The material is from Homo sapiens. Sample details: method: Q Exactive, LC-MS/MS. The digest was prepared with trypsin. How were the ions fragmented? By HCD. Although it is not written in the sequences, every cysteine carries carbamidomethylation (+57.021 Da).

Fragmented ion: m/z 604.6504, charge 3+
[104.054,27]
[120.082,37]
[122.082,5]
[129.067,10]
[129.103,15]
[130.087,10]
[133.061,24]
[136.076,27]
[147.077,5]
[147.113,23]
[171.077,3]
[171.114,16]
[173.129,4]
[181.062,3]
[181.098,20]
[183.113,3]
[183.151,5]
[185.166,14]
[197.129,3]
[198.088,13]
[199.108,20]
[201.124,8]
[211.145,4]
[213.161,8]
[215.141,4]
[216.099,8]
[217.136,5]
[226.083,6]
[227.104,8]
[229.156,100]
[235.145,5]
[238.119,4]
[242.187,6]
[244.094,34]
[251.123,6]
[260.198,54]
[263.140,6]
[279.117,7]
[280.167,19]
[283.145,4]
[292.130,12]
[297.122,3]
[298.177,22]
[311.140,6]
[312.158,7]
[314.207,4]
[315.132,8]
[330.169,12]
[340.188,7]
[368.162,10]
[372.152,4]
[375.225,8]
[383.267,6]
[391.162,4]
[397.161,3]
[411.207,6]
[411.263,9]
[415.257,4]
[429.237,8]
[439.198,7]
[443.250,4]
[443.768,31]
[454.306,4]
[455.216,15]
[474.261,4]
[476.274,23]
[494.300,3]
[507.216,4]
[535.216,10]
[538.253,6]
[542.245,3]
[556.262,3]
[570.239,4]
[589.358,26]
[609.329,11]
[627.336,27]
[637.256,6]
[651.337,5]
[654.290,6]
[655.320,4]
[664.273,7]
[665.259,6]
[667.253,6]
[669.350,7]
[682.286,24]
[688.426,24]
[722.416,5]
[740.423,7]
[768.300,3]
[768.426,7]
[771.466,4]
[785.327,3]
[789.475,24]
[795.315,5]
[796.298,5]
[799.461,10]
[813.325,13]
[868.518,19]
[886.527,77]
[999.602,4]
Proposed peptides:
#1 N[+0.9840]QAGYFMLPTVITDIK	70%
#2 NQ[+0.9840]AGYFMLPTVITDIK	25%
Measured neutral mass: 1810.929 Da
Peak assignments (best match): y1 at 147.113; y2 at 260.198; y3 at 375.225; y4 at 476.274; y5 at 589.358; y6 at 688.426; y7 at 789.475; y8 at 886.527; y8^2+ at 443.768; b2 at 244.094; b3 at 315.132; b4 at 372.152; b5 at 535.216; b6 at 682.286; b7 at 813.325; y1-H2O at 129.103; y1-NH3 at 130.087; y2-H2O at 242.187; y7-H2O at 771.466; y8-H2O at 868.518; b2-H2O at 226.083; b3-H2O at 297.122; b6-H2O at 664.273; b6-NH3 at 665.259; b7-H2O at 795.315; b7-NH3 at 796.298; a2 at 216.099; a6 at 654.290; a7 at 785.327; int. AG at 129.067; int. PT-CO at 171.114; int. TV-CO at 173.129; int. PT-H2O at 181.098; int. TV-H2O at 183.113; int. LP-CO at 183.151; int. VI-CO at 185.166; int. IT-H2O at 197.129; int. PT at 199.108; int. TV at 201.124; int. LP at 211.145; int. VI at 213.161; int. IT at 215.141; int. FM-CO at 251.123; int. FM at 279.117; int. PTV-H2O at 280.167; int. YF-CO at 283.145; int. AGY at 292.130; int. PTV at 298.177; int. YF at 311.140; int. ITD-H2O at 312.158; int. TVI at 314.207; int. ITD at 330.169; int. GYF at 368.162; int. LPTV at 411.263; int. TVIT at 415.257; int. VITD at 429.237; int. AGYF at 439.198; int. ITDI at 443.250; int. PTVITD at 627.336; imm. M at 104.054; imm. F at 120.082; imm. Y at 136.076